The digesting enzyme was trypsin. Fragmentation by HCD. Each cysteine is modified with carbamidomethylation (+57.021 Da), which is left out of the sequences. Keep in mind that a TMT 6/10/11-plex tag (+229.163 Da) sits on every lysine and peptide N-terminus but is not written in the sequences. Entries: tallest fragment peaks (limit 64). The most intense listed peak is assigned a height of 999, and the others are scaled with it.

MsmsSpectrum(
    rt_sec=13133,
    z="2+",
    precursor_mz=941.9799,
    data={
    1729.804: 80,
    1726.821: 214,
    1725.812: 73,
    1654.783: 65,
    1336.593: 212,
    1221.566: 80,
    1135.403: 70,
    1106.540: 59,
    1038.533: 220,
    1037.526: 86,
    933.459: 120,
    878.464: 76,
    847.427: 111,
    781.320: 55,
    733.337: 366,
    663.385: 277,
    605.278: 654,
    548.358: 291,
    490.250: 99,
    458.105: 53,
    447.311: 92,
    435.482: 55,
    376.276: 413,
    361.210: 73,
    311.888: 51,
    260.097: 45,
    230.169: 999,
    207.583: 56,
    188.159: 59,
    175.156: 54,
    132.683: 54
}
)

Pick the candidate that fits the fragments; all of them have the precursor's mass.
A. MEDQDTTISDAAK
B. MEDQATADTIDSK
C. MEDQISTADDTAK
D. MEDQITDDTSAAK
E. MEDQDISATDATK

Final answer: C, MEDQISTADDTAK.

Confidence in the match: almost certain
What each peak is: y_1 at 376.276; y_2 at 447.311; y_3 at 548.358; y_4 at 663.385; y_8 at 1037.526; b_1 at 361.210; b_2 at 490.250; b_3 at 605.278; b_4 at 733.337; b_6 at 933.459; tag ion at 230.169